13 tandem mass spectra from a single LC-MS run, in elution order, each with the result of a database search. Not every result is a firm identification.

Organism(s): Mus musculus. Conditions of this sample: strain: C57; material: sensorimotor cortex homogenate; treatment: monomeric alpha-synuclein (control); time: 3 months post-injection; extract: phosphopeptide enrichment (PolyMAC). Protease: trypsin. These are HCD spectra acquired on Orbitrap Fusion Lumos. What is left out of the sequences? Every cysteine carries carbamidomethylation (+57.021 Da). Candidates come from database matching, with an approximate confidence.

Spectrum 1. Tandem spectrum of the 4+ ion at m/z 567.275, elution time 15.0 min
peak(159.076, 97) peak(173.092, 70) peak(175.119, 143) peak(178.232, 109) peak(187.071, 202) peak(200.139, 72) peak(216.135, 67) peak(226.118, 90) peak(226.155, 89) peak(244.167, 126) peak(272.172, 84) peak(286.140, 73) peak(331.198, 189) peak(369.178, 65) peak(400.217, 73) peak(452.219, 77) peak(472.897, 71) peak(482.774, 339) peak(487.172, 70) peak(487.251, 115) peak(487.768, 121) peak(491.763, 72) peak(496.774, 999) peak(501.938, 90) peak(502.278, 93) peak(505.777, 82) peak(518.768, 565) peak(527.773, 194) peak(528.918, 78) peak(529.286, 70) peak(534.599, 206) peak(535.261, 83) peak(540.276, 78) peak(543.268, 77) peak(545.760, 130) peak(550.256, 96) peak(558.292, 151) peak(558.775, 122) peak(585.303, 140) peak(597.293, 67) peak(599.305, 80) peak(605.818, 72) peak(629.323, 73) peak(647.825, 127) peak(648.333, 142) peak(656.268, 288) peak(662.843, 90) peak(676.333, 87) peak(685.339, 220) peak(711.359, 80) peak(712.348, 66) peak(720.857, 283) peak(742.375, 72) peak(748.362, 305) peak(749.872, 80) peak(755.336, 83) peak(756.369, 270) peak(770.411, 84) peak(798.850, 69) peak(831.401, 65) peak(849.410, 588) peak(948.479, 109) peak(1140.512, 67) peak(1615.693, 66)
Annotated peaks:
mz,ion
331.198,y3+ +PSK
656.268,y6+ +ASS(+79.97)
755.336,y7+ +V
173.092,b2+ +TA
558.292,b6+
629.323,b7+ +A
685.339,b14++
720.857,b15++ +A
756.369,b16++ +A
400.217,y4-H3PO4+
487.251,y5-H3PO4+
226.118,b3-H2O+
540.276,b6-H2O+
535.261,b11-NH3++
676.333,b14-H2O++
712.348,b15-NH3++
216.135,a3+
Sequences that fit:
1) TAAKGEATAERPGEAAVASS(+79.97)PSK, probability 80%
2) TAAKGEATAERPGEAAVAS(+79.97)SPSK, probability 5%
These differ only in where the modification sits.
Protein's organism: Mus musculus
Likely also present: DAVTYTEHAK/2 at m/z 567.77, with b2+ 187.071, b3+ 286.140, y5+ 585.303, y6+ 748.362, y7+ 849.410, y8+ 948.479

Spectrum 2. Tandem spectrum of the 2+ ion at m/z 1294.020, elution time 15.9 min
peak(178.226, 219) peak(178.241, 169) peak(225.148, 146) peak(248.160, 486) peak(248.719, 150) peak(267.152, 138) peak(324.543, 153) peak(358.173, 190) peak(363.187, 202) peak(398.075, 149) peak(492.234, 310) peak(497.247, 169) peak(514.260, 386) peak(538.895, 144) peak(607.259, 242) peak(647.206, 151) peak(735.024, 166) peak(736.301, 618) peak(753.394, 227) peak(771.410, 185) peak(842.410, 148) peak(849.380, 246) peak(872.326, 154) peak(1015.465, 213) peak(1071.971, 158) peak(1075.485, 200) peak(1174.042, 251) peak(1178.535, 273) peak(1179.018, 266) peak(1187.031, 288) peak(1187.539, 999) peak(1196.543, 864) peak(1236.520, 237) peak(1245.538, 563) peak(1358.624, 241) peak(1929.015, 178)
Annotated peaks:
mz,ion
248.160,y2+ +TK
363.187,y3+ +D
492.234,y4+ +E
607.259,y5+ +D
736.301,y6+ +E
849.380,y7+ +I
358.173,b3+ +KND
514.260,b5+ +GV
771.410,b7+ +KE
753.394,b7-H2O+
Sequences that fit:
1) KNDGVKESS(+79.97)ES(+79.97)TNTTIEDEDTK, probability 10%
2) KNDGVKESS(+79.97)ESTNT(+79.97)TIEDEDTK, probability 10%
3) KNDGVKESS(+79.97)ESTNTT(+79.97)IEDEDTK, probability 10%
4) KNDGVKESSES(+79.97)TNT(+79.97)TIEDEDTK, probability 10%
These differ only in where the modification sits.

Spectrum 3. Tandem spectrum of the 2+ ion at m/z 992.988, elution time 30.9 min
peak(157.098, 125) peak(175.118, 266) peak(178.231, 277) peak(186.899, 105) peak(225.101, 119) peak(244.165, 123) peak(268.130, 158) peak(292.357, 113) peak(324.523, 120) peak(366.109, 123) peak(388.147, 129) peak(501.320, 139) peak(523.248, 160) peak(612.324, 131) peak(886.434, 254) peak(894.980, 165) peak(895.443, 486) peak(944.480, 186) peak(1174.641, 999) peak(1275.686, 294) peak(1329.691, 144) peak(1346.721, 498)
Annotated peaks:
mz,ion
175.118,y1+ +R
501.320,y4+ +PTK
1174.641,y11+
1275.686,y12+ +T
1346.721,y13+ +A
366.109,b3+ +S(+79.97)PT
1329.691,y13-NH3+
268.130,b3-H3PO4+
Sequences that fit:
1) S(+79.97)PTSSVATPSSTISTPTKR, probability 55%
2) SPT(+79.97)SSVATPSSTISTPTKR, probability 15%
3) SPTS(+79.97)SVATPSSTISTPTKR, probability 15%
These differ only in where the modification sits.
Protein's organism: Mus musculus

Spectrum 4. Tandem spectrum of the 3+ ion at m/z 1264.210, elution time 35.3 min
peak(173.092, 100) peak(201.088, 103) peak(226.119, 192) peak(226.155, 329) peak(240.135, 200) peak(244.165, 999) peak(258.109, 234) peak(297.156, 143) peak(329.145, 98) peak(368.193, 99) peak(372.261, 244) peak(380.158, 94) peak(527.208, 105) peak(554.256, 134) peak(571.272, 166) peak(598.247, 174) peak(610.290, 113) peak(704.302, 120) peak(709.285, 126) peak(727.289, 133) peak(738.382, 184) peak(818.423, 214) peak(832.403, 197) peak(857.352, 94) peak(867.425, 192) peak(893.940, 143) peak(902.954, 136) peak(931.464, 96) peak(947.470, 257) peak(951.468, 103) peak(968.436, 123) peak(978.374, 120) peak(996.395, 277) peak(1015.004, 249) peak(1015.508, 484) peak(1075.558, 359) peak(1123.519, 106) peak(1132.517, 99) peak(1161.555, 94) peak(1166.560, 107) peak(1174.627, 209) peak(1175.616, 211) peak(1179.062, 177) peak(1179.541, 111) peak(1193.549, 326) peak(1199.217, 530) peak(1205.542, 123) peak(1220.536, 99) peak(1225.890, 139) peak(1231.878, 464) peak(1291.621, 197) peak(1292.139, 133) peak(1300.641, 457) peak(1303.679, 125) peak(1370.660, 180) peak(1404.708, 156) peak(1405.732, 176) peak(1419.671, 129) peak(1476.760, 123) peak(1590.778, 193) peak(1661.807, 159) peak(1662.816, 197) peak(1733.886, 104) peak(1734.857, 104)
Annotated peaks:
mz,ion
244.165,y2+ +PK
372.261,y3+ +K
818.423,y7+
947.470,y8+ +E
1075.558,y9+ +K
1174.627,y10+ +V
1303.679,y11+ +E
1404.708,y12+ +T
738.382,y13++ +A
1590.778,y14+ +D
1661.807,y15+ +A
1015.004,y19++
201.088,b2+ +AE
258.109,b3+ +G
329.145,b4+ +A
226.155,y2-H2O+
893.940,y17-NH3++
1179.062,y22-NH3++
1291.621,y24-NH3++
598.247,b7-H3PO4+
727.289,b8-H3PO4+
173.092,a2+
297.156,int(PQA)
368.193,int(PQAA)
554.256,int(PQAAAD)
571.272,int(PKESE)
1015.508,y19++ 13C
1662.816,y15+ 13C
Sequences that fit:
1) AEGAGT(+79.97)EEEGT(+79.97)PKESEPQAAADATEVKESTEEKPK, probability 50%
2) AEGAGTEEEGT(+79.97)PKES(+79.97)EPQAAADATEVKESTEEKPK, probability 25%
3) AEGAGT(+79.97)EEEGTPKES(+79.97)EPQAAADATEVKESTEEKPK, probability 25%
These differ only in where the modification sits.
Protein's organism: Mus musculus

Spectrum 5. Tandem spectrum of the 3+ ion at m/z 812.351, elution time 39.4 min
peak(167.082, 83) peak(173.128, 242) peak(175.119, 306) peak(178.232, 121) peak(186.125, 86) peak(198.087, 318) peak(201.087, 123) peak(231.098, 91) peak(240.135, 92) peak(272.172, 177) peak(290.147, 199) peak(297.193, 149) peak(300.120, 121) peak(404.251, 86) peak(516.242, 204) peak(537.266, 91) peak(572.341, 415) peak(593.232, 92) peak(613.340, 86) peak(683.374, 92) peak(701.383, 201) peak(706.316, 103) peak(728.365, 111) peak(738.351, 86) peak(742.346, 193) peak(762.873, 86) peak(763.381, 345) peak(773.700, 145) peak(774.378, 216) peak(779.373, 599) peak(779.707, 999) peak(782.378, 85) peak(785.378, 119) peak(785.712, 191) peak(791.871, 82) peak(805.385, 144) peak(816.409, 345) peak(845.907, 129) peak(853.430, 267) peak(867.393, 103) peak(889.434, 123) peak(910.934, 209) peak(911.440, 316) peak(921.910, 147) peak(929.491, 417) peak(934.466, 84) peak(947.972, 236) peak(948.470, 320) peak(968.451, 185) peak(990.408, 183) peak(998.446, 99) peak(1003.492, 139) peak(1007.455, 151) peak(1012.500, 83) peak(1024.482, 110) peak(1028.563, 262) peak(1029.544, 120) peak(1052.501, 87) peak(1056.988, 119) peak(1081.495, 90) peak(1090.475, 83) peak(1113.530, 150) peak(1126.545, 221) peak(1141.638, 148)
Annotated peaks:
mz,ion
404.251,y3+ +KEK
572.341,y5+ +PA
701.383,y6+ +E
816.409,y7+ +D
929.491,y8+ +I
1028.563,y9+ +V
1141.638,y10+ +L
683.374,y6-H2O+
968.451,y17-H3PO4++
198.087,b3-H2O+
297.193,int(PAK)
Sequences that fit:
1) GSAEGS(+79.97)S(+79.97)DEEGKLVIDEPAKEK, probability 65%
2) GS(+79.97)AEGS(+79.97)SDEEGKLVIDEPAKEK, probability 15%
3) GS(+79.97)AEGSS(+79.97)DEEGKLVIDEPAKEK, probability 10%
These differ only in where the modification sits.
Protein's organism: Mus musculus

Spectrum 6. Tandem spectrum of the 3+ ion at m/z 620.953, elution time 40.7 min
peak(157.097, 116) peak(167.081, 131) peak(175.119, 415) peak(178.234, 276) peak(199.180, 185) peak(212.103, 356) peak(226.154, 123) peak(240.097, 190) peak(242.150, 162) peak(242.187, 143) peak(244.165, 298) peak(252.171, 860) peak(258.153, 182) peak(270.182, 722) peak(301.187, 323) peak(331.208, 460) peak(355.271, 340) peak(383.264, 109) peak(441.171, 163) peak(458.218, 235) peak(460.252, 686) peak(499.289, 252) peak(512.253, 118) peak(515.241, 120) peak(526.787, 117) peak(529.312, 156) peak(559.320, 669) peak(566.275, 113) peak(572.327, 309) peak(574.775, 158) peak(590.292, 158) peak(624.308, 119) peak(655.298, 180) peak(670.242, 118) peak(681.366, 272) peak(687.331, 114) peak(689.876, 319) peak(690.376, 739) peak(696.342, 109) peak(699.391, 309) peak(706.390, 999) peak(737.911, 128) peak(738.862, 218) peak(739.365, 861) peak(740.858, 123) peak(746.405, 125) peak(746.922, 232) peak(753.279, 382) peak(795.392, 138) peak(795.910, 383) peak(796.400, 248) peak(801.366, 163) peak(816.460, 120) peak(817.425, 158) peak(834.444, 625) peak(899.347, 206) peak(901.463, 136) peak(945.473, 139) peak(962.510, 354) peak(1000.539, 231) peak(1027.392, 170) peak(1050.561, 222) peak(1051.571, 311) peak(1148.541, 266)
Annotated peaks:
mz,ion
175.119,y1+ +R
331.208,y3+ +GV
460.252,y4+ +E
559.320,y5+ +V
706.390,y6+ +F
834.444,y7+ +Q
962.510,y8+ +Q
258.153,b2+ +RT
670.242,b6+
899.347,b8+ +TQ
1027.392,b9+ +Q
817.425,y7-NH3+
945.473,y8-NH3+
458.218,b4-H3PO4+
515.241,b5-H3PO4+
753.279,b7-H2O+
801.366,b8-H3PO4+
441.171,b8-H2O++
Sequences that fit:
1) RTS(+79.97)MGGTQQQFVEGVR, probability 80%
2) RT(+79.97)SMGGTQQQFVEGVR, probability 20%
These differ only in where the modification sits.
Protein's organism: Mus musculus

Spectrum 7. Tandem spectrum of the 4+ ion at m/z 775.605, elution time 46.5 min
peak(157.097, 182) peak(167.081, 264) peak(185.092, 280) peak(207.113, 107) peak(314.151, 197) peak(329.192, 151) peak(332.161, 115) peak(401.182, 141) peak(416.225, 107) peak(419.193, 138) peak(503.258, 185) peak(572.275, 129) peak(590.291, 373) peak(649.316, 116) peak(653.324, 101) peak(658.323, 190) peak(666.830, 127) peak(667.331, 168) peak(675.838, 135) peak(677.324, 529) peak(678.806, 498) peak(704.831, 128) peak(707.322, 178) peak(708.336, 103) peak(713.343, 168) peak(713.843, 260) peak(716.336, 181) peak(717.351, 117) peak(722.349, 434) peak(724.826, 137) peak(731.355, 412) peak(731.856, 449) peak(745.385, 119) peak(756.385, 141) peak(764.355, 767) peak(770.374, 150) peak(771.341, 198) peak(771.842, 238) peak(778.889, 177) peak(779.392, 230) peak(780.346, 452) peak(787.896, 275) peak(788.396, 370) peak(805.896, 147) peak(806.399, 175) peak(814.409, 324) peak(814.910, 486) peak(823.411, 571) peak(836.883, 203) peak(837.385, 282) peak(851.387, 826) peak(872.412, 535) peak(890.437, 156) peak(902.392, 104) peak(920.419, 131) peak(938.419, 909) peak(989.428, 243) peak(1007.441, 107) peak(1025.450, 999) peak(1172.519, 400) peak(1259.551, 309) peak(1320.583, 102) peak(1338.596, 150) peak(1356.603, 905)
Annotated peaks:
mz,ion
329.192,y3+ +GPR
416.225,y4+ +S
503.258,y5+ +S
590.291,y6+ +S
677.324,y7+ +S
764.355,y8+ +S
851.387,y9+ +S
938.419,y10+ +S
1025.450,y11+ +S
1172.519,y12+ +F
1259.551,y13+ +S
1356.603,y14+ +P
678.806,y14++
780.346,b14++
836.883,b15++ +L
572.275,y6-H2O+
1007.441,y11-H2O+
1338.596,y14-H2O+
890.437,b8-H3PO4+
731.355,b14-H3PO4++
787.896,b15-H3PO4++
823.411,b16-H3PO4++
771.341,parent-NH3++++
157.097,int(PS-CO)
167.081,int(PS-H2O)
185.092,int(PS)
314.151,int(PSF-H2O)
332.161,int(PSF)
419.193,int(PSFS)
731.856,b14-H3PO4++ 13C
788.396,b15-H3PO4++ 13C
837.385,b15++ 13C
Sequences that fit:
1) SS(+79.97)PKEELHPTASSQLAPSFSSSSSSSSGPR, probability 75%
2) S(+79.97)SPKEELHPTASSQLAPSFSSSSSSSSGPR, probability 15%
These differ only in where the modification sits.
Protein's organism: Mus musculus

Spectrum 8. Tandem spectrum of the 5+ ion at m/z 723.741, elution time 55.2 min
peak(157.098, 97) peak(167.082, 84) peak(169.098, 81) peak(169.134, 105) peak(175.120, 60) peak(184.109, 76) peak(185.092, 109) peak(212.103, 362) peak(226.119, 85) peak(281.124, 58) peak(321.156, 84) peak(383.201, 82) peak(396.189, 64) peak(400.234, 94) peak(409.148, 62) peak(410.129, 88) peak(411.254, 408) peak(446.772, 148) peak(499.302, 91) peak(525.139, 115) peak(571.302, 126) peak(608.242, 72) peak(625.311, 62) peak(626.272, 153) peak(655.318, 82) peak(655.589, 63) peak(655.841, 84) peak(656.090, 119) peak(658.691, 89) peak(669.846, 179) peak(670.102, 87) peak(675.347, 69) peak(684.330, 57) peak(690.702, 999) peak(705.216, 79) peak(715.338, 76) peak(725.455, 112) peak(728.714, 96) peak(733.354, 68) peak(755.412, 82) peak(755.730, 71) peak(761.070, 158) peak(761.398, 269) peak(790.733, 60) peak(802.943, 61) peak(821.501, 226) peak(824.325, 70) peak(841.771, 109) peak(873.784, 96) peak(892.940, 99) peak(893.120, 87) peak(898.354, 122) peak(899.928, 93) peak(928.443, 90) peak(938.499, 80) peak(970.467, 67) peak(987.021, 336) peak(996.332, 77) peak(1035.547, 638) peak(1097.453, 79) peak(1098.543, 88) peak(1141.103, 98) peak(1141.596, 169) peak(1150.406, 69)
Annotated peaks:
mz,ion
175.120,y1+ +R
400.234,y3+ +PQ
499.302,y4+ +V
821.501,y7+ +PPK
411.254,y7++
446.772,y8++ +A
938.499,y16++
987.021,y17++ +P
1035.547,y18++ +P
690.702,y18+++
728.714,y19+++ +N
1141.103,y20++ +P
761.070,y20+++
873.784,y24+++
525.139,b4+
996.332,b9+
1150.406,b11+ +PG
383.201,y3-NH3+
705.216,b6-H2O+
898.354,b9-H3PO4+
157.098,int(PS-CO)
167.082,int(PS-H2O)
169.098,int(AP)
184.109,int(PN-CO)
185.092,int(PS)
212.103,int(PN)
226.119,int(PQ)
396.189,int(PSPN)
761.398,y20+++ 13C
1141.596,y20++ 13C
Sequences that fit:
1) QNS(+79.97)DPTSEGPGPSPNPPSWVRPDNEAPPKVPQR, probability 50%
2) QNSDPTS(+79.97)EGPGPSPNPPSWVRPDNEAPPKVPQR, probability 20%
3) QNSDPT(+79.97)SEGPGPSPNPPSWVRPDNEAPPKVPQR, probability 10%
4) QNSDPTSEGPGPS(+79.97)PNPPSWVRPDNEAPPKVPQR, probability 5%
These differ only in where the modification sits.
Protein's organism: Mus musculus

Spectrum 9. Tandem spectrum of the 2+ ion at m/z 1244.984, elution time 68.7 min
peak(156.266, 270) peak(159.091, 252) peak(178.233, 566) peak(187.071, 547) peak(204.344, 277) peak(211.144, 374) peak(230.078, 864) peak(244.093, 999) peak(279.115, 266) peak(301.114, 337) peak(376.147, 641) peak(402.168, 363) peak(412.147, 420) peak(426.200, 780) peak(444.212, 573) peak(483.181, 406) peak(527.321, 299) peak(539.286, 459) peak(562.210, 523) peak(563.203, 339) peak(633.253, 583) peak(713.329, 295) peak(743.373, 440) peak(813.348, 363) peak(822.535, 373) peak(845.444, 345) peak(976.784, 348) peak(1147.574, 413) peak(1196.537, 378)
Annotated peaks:
mz,ion
376.147,y4+
562.210,y6+ +GE
633.253,y7+ +A
230.078,b2+ +DN
444.212,b4+ +LT
743.373,b6+ +LW
244.093,y2-H2O+
301.114,y3-H2O+
426.200,b4-H2O+
539.286,b5-H2O+
187.071,int(GE)
159.091,W immonium
Sequences that fit:
1) DNLTLWTS(+79.97)DTQGDEAEAGEGGEN, probability 40%
2) DNLTLWTSDT(+79.97)QGDEAEAGEGGEN, probability 35%
3) DNLTLWT(+79.97)SDTQGDEAEAGEGGEN, probability 10%
These differ only in where the modification sits.
Protein's organism: Mus musculus

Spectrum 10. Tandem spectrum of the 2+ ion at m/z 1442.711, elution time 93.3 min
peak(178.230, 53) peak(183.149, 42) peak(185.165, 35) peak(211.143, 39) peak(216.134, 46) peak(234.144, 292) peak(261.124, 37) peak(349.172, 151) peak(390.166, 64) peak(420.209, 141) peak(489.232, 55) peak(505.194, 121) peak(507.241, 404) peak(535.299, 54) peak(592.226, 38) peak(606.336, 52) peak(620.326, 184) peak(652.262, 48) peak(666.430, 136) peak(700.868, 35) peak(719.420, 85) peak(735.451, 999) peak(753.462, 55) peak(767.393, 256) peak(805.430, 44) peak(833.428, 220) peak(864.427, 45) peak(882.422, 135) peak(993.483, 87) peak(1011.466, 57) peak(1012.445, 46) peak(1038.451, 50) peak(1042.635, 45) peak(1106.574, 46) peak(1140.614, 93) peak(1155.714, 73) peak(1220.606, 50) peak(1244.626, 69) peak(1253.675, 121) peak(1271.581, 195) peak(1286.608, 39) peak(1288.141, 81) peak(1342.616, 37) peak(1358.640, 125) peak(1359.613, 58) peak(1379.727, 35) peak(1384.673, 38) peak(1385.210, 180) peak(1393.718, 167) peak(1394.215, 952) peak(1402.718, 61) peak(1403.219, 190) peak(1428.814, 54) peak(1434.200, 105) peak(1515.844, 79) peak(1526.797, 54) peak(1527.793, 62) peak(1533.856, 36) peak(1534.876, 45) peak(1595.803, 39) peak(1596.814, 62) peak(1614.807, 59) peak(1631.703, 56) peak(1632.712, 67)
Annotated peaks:
mz,ion
234.144,y2+ +SK
349.172,y3+ +D
420.209,y4+ +A
507.241,y5+ +S
620.326,y6+ +L
767.393,y7+ +F
882.422,y8+ +D
1011.466,y9+ +E
1271.581,y11+ +PY
1631.703,y15+
666.430,b6+
833.428,b7+ +S(+79.97)
1140.614,b10+ +PPL
1526.797,b14+
216.134,y2-H2O+
489.232,y5-H2O+
735.451,b7-H3PO4+
1042.635,b10-H3PO4+
1428.814,b14-H3PO4+
1515.844,b15-H3PO4+
1596.814,b15-NH3+
993.483,b18-NH3++
185.165,a2+
805.430,a7+
1393.718,parent-H3PO4++
1434.200,parent-NH3++
183.149,int(PL-CO)
211.143,int(PL)
261.124,int(PY)
390.166,int(PYE)
505.194,int(PYED)
652.262,int(PYEDF)
1527.793,b14+ 13C
1632.712,y15+ 13C
Sequences that fit:
1) VLSPLRS(+79.97)PPLLGSESPYEDFLSADSK, probability 95%
Intensity explained: 62%
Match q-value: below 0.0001
Protein's organism: Mus musculus

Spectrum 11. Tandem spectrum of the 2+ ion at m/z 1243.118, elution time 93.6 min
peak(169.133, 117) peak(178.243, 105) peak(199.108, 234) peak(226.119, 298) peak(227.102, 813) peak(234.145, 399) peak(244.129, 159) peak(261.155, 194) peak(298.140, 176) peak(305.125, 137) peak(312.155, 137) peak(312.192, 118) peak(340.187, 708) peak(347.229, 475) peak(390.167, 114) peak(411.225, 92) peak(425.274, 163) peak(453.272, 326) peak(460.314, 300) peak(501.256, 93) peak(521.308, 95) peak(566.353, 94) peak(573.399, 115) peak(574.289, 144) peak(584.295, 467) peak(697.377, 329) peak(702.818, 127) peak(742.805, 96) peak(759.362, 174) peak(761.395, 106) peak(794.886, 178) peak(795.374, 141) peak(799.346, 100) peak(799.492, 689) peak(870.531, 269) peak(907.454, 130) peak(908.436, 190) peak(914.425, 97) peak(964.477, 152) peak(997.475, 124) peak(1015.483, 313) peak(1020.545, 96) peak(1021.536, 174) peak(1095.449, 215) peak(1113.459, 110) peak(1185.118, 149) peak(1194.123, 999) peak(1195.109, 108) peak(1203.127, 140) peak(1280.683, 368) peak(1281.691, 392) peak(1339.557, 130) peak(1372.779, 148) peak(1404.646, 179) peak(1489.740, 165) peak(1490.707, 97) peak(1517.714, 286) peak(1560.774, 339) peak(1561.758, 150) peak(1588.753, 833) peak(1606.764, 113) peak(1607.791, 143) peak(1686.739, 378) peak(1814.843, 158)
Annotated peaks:
mz,ion
234.145,y2+ +SK
347.229,y3+ +L
460.314,y4+ +I
573.399,y5+ +I
799.492,y7+ +PE
870.531,y8+ +A
1372.779,y12+
501.256,b4+
1113.459,b9+
1339.557,b11+ +PE
1686.739,b14+ +YLA
584.295,b5-H3PO4+
697.377,b6-H3PO4+
914.425,b8-H3PO4+
1015.483,b9-H3PO4+
1095.449,b9-H2O+
1404.646,b12-H3PO4+
702.818,b12-H3PO4++
742.805,b12-H2O++
1517.714,b13-H3PO4+
759.362,b13-H3PO4++
799.346,b13-H2O++
1588.753,b14-H3PO4+
794.886,b14-H3PO4++
1814.843,b16-H3PO4+
964.477,b17-H3PO4++
1194.123,parent-H3PO4++
199.108,int(TP)
227.102,int(PE)
298.140,int(APE)
340.187,int(PEI)
390.167,int(PEY)
411.225,int(LAPE)
453.272,int(PEII)
566.353,int(PEIIL)
574.289,int(PEYLA)
Sequences that fit:
1) GRTWT(+79.97)LCGTPEYLAPEIILSK, probability 95%
Intensity explained: 69%
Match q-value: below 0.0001

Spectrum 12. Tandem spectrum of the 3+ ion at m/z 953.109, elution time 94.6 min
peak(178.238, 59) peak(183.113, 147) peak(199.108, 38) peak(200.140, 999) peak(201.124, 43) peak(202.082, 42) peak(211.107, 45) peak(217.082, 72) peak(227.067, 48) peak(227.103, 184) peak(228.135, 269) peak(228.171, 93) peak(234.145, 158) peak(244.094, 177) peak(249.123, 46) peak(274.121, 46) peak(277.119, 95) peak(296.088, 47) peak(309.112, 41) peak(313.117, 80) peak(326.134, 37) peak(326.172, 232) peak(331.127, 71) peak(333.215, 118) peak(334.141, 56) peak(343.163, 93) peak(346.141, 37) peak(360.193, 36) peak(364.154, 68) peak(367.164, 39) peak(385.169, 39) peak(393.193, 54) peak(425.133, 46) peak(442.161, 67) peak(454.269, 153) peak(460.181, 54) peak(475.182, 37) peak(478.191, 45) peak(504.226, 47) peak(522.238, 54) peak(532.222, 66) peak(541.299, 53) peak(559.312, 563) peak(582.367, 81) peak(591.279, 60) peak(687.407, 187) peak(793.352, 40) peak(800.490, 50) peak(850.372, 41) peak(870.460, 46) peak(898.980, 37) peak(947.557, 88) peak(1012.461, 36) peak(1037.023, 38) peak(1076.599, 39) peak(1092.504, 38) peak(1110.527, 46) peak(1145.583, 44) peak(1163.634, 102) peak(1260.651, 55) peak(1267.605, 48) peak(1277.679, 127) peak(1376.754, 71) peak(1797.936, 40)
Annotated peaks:
mz,ion
234.145,y2+ +KS
333.215,y3+ +V
559.312,y5+ +PE
687.407,y6+ +K
800.490,y7+ +L
947.557,y8+ +F
1076.599,y9+ +E
1163.634,y10+ +S
1277.679,y11+ +N
1376.754,y12+ +V
228.135,b2+ +NI
343.163,b3+ +D
541.299,y5-H2O+
1260.651,y11-NH3+
870.460,y15-H3PO4++
1037.023,y18-H3PO4++
211.107,b2-NH3+
326.134,b3-NH3+
200.140,a2+
199.108,int(PE-CO)
202.082,int(NS)
217.082,int(SE)
227.103,int(PE)
228.171,int(VK)
244.094,int(DQ)
249.123,int(EF-CO)
277.119,int(EF)
313.117,int(DQS-H2O)
326.172,int(PEV)
331.127,int(DQS)
334.141,int(FEG)
346.141,int(SEF-H2O)
364.154,int(SEF)
454.269,int(KPEV)
Sequences that fit:
1) NIDQSEFEGFS(+79.97)FVNSEFLKPEVKS, probability 98%
Intensity explained: 75%
Protein's organism: Mus musculus

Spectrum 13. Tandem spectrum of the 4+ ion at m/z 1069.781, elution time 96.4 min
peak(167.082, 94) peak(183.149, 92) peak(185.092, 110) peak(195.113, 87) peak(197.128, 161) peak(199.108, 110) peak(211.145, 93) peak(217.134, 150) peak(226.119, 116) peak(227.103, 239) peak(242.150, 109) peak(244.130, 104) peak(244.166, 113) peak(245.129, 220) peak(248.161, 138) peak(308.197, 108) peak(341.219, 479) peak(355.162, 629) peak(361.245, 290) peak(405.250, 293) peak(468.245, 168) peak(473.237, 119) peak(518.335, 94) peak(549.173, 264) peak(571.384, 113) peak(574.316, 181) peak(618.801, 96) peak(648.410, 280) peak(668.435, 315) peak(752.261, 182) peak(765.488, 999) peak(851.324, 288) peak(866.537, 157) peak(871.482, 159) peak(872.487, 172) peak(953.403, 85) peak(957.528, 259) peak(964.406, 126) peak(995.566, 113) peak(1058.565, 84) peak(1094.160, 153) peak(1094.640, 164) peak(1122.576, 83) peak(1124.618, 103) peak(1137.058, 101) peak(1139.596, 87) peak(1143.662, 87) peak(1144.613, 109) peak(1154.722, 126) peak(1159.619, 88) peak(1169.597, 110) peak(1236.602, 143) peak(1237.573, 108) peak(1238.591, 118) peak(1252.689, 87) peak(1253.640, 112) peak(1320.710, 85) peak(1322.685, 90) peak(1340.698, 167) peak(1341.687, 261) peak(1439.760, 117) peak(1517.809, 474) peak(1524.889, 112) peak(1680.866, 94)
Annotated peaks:
mz,ion
248.161,y2+ +TK
361.245,y3+ +L
571.384,y5+ +PL
668.435,y6+ +P
765.488,y7+ +P
866.537,y8+ +T
1124.618,y10+ +EE
1340.698,y12+ +SE
1439.760,y13+ +V
1322.685,y12-H2O+
549.173,b5-H3PO4+
308.197,int(PPL)
341.219,int(VLQ)
355.162,int(QPE)
405.250,int(PPPL)
468.245,int(LQPE)
518.335,int(PPPLL)
Sequences that fit:
1) SQS(+79.97)PS(+79.97)PPPLPEDLEKAPVVLQPEQIVSEEETPPPLLTK, probability 60%
2) S(+79.97)QSPS(+79.97)PPPLPEDLEKAPVVLQPEQIVSEEETPPPLLTK, probability 15%
3) S(+79.97)QS(+79.97)PSPPPLPEDLEKAPVVLQPEQIVSEEETPPPLLTK, probability 15%
These differ only in where the modification sits.
Protein's organism: Mus musculus